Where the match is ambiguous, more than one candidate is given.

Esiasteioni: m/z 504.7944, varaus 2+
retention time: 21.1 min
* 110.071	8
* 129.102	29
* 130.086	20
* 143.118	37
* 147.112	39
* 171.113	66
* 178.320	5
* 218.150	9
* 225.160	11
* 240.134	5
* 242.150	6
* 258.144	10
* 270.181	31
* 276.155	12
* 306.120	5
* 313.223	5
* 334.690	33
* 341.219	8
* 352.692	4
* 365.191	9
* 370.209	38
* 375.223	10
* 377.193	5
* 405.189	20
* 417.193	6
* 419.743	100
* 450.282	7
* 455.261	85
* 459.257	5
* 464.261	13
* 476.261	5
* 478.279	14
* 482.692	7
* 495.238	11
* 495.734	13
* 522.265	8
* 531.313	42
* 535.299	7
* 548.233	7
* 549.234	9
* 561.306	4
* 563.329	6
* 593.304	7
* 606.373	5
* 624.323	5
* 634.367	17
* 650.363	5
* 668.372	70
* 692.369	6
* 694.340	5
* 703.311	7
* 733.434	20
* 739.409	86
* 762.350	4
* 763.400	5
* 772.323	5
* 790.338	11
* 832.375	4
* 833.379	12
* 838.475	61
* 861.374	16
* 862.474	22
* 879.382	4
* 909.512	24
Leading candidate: VAVAHGVVEK, 0.99
PTMs: none; Calculated mass: 1007.5764 Da; Share of listed intensity explained: 79%; Bond coverage: 9 of 9
Fragment ions: 110.071 is H immonium; 129.102 is y1-H2O; 130.086 is y1-NH3; 143.118 is a2; 147.112 is y1; 171.113 is b2; 242.150 is internal AVA; 258.144 is y2-H2O; 270.181 is b3; 276.155 is y2; 313.223 is a4; 334.690 is y6(2+); 341.219 is b4; 365.191 is internal VAHG; 370.209 is y7(2+); 375.223 is y3; 419.743 is y8(2+); 450.282 is a5; 455.261 is y9(2+); 478.279 is b5; 531.313 is y5; 535.299 is b6; 606.373 is a7; 634.367 is b7; 650.363 is y6-H2O; 668.372 is y6; 733.434 is b8; 739.409 is y7; 838.475 is y8; 862.474 is b9; 909.512 is y9

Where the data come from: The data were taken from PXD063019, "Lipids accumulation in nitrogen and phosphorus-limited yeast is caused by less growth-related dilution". Species in the dataset: Yarrowia lipolytica and Rhodotorula toruloides. Conditions of this sample: strain: IFO0880; material: cells; method: label-free data-dependent acquisition, Orbitrap Fusion Lumos. The protease here was trypsin. Fragmented using HCD.